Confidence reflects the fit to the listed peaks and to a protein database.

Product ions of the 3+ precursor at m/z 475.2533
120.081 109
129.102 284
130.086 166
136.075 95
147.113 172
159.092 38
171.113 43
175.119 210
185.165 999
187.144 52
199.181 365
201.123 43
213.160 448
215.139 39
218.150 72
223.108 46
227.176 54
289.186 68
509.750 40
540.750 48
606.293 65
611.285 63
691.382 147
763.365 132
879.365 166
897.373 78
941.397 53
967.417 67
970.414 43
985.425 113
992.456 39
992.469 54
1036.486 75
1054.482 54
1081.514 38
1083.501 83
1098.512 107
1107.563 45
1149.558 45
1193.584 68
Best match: IVIIGGGDTATVAAK and a calcium ion in place of two protons (+37.947 Da), position not fixed by the fragments
Match confidence: 0.90
Precursor neutral mass: 1422.738 Da
Assignments: 129.102 y1-H2O; 130.086 y1-NH3; 147.113 y1; 171.113 int(IG); 185.165 a2; 199.181 int(II-CO); 201.123 y2-NH3; 213.160 b2; 218.150 y2; 227.176 int(II); 289.186 y3; 540.750 y12-H2O 2+; 606.293 y13 2+; 763.365 b8; 967.417 y11-H2O; 985.425 y11; 1036.486 b11; 1098.512 y12; 1193.584 y13-H2O

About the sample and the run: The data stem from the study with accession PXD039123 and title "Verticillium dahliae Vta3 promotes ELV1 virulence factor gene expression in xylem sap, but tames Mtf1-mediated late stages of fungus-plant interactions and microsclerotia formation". Sample source (organism): Verticillium dahliae JR2. Sample conditions: strain: JR2; material: mycelium; medium: potato dextrose medium; time: 5 days growth; extract: GFP-Trap pull-down eluate. Proteolytic enzyme: trypsin. MS/MS acquired on Q Exactive HF. The peak lists were processed by MaxQuant, which moves fragments of known charge to their 1+ m/z.